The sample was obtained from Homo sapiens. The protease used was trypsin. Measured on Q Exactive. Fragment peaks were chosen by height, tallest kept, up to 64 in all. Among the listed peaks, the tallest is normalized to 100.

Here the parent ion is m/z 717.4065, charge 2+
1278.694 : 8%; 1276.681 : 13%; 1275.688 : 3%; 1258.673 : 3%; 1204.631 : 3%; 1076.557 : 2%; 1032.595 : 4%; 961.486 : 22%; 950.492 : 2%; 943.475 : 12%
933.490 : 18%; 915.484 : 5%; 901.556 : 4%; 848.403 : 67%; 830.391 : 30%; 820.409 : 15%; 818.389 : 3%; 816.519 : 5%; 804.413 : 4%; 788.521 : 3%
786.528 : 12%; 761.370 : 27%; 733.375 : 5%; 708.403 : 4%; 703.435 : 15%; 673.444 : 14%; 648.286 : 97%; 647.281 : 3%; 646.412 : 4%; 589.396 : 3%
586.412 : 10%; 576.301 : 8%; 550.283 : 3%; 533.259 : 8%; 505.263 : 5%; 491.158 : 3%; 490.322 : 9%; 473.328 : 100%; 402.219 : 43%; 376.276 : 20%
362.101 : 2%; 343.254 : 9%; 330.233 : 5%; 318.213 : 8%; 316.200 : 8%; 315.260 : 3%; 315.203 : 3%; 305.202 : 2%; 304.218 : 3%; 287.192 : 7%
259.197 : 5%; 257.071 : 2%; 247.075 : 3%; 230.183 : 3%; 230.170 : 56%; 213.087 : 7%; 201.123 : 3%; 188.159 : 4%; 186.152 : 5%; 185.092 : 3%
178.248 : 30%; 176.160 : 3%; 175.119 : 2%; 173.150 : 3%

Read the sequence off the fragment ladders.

The precursor sits at m/z 717.4065 with charge 2+, so the neutral mass is 1432.798 Da.

y series, read from the C-terminus, beginning at water plus a proton (19.018):
y1 376.276: +357.258 = K(+229.16)
y2 473.328: +97.052 = P
y3 586.412: +113.084 = L/I
y4 673.444: +87.032 = S
y5 786.528: +113.084 = L/I
y6 901.556: +115.028 = D
y7 1032.595: +131.039 = M
End of the y ladder to MH+: 401.21 = a gap that fits D + G, after taking off the terminal +229.16 (order open)

The b series goes from the N-terminus, and its starting value is a proton (1.007):
b1 287.192: +286.185 = G with the terminal +229.16
b2 402.219: +115.027 = D
b3 533.259: +131.040 = M
b4 648.286: +115.027 = D
b5 761.370: +113.084 = L/I
b6 848.403: +87.033 = S
b7 961.486: +113.083 = L/I
Gap between the last b ion and the whole peptide (MH+, less water): 454.31 = a gap that fits K(+229.16) + P (order open)

Match = [TMT6plex]-GDMDISLPK[TMT6plex], mass (calc.) = 1432.800 Da. The mass differences alone cannot distinguish L from I.

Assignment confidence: confident
Fragment ions: 376.276 [y1+]; 473.328 [y2+]; 586.412 [y3+]; 673.444 [y4+]; 786.528 [y5+]; 901.556 [y6+]; 1032.595 [y7+]; 287.192 [b1+]; 402.219 [b2+]; 533.259 [b3+]; 648.286 [b4+]; 761.370 [b5+]; 848.403 [b6+]; 961.486 [b7+]; 830.391 [b6-H2O+]; 943.475 [b7-H2O+]; 259.197 [a1+]; 505.263 [a3+]; 733.375 [a5+]; 820.409 [a6+]; 933.490 [a7+]; 708.403 [prec-H2O++]; 201.123 [internal-IS]; 247.075 [internal-DM]; 362.101 [internal-DMD]; 230.170 [intact tag]